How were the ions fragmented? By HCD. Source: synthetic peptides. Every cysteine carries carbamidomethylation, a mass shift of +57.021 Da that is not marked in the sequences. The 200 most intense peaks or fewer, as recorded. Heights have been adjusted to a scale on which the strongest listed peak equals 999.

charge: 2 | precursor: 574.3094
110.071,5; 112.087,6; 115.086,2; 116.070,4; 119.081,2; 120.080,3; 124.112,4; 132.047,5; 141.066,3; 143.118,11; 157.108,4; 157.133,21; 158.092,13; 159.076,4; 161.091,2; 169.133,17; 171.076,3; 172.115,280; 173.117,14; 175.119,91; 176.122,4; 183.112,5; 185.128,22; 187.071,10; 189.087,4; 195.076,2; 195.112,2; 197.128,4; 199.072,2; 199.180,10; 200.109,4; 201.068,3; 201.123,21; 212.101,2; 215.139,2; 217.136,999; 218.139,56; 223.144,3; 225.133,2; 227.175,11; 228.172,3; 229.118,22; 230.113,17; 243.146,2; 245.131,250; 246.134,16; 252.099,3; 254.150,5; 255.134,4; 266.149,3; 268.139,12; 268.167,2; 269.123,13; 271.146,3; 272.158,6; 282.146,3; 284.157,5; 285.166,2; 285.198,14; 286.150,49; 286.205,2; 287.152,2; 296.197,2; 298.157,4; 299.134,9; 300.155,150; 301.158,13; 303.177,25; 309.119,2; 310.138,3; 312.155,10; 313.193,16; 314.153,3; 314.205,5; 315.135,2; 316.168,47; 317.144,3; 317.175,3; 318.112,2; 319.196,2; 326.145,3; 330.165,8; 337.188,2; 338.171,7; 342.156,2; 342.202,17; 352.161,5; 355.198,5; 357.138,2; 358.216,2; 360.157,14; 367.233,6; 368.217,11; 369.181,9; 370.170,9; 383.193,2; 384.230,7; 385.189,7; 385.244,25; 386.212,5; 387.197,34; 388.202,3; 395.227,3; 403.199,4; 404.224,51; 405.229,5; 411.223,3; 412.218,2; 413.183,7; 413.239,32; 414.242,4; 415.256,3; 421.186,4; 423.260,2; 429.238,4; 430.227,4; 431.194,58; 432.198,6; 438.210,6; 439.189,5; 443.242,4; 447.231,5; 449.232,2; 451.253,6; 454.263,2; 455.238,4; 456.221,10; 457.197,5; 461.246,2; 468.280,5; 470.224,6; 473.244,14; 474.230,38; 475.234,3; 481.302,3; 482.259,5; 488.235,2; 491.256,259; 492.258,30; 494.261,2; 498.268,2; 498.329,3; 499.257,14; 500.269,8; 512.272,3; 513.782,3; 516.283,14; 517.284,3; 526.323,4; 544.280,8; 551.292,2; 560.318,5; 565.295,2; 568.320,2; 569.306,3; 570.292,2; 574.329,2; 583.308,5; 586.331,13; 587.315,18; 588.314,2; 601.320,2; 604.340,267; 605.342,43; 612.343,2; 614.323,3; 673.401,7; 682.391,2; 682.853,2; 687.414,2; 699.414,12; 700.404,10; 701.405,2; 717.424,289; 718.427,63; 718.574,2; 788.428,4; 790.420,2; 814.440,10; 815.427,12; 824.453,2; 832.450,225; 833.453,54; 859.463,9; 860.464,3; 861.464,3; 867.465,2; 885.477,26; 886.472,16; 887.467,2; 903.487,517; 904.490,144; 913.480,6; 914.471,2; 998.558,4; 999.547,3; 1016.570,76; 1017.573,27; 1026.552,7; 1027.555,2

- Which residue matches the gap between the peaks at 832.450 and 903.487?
  A gap of 71.037 fits alanine (A), residue mass 71.037.

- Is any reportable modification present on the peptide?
  None.

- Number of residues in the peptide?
  10 residues in total.

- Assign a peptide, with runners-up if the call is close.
  MLADLLSTQR (99%)

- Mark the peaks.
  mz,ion
112.09,imm. R-NH3
157.11,y1-H2O
157.13,LA-CO internal
158.09,y1-NH3
159.08,AD-CO internal
161.09,ST-CO internal
171.08,ST-H2O internal
175.12,y1
176.12,y1 iso1
183.11,LS-H2O internal
185.13,LA internal
187.07,AD internal
189.09,ST internal
199.18,LL-CO internal
201.12,LS internal
212.10,TQ-H2O internal
217.14,a2
218.14,a2 iso1
227.18,LL internal
229.12,DL internal
230.11,TQ internal
245.13,b2
246.13,b2 iso1
285.17,y2-H2O
286.15,y2-NH3
287.15,y2-NH3 iso1
296.20,LLS-H2O internal
298.16,b3-H2O
299.13,STQ-H2O internal
300.16,LAD internal
301.16,LAD internal iso1
303.18,y2
314.21,LLS internal
316.17,b3
317.14,STQ internal
317.18,b3 iso1
342.20,DLL internal
386.21,y3-H2O
387.20,y3-NH3
388.20,y3-NH3 iso1
403.20,a4
404.22,y3
405.23,y3 iso1
413.18,b4-H2O
413.24,LADL internal
414.24,LADL internal iso1
415.26,LLST internal
430.23,LSTQ internal
431.19,b4
432.20,b4 iso1
443.24,y8-H2O²⁺
473.24,y4-H2O
474.23,y4-NH3
475.23,y4-NH3 iso1
491.26,y4
492.26,y4 iso1
516.28,a5
517.28,a5 iso1
544.28,b5
586.33,y5-H2O
587.32,y5-NH3
588.31,y5-NH3 iso1
604.34,y5
605.34,y5 iso1
699.41,y6-H2O
717.42,y6
718.43,y6 iso1
814.44,y7-H2O
815.43,y7-NH3
832.45,y7
833.45,y7 iso1
885.48,y8-H2O
903.49,y8
904.49,y8 iso1
998.56,y9-H2O
999.55,y9-NH3
1016.57,y9
1017.57,y9 iso1

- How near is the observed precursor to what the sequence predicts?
  The theoretical value, m/z 574.3106, yields a relative error of -2.1 ppm.

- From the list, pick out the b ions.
  b2, b3, b4 and b5.

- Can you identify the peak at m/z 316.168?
  The peak at m/z 316.168 belongs to b3, i.e. the first 3 residues (MLA), charge 1+.